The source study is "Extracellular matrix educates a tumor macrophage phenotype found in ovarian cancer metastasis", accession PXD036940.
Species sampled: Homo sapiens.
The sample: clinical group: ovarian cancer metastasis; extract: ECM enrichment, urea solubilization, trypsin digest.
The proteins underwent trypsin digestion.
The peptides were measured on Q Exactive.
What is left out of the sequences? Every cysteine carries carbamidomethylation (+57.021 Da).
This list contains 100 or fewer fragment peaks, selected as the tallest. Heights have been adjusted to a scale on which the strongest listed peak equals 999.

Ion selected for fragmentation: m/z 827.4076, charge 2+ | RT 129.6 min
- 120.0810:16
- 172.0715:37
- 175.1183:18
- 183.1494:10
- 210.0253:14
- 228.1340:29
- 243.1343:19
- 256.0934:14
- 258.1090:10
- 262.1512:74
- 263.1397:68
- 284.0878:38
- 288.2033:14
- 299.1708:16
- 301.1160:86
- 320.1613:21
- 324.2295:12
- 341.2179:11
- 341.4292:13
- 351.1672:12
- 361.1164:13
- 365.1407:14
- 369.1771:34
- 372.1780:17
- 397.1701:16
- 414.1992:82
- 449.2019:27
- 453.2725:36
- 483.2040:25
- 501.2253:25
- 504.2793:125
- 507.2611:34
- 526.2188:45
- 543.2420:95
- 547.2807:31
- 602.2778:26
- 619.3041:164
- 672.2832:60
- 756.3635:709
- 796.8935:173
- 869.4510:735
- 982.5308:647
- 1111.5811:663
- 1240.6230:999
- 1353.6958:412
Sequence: [+43.0058]-QELEEILHDLESR
ID confidence: leaning, 80%
Runners-up: none in contention
Peak assignments:
175.1183  y1 +R
262.1512  y2 +S
504.2793  y4 +LE
619.3041  y5 +D
756.3635  y6 +H
869.4510  y7 +L
982.5308  y8 +I
1111.5811  y9 +E
1240.6230  y10 +E
1353.6958  y11 +L
172.0715  b1 +[+43.0058]-Q
301.1160  b2 +E
414.1992  b3 +L
543.2420  b4 +E
672.2832  b5 +E
602.2778  y5-NH3
547.2807  y9-H2O^2+
284.0878  b2-NH3
397.1701  b3-NH3
526.2188  b4-NH3
243.1343  EL internal
372.1780  ELE internal
501.2253  ELEE internal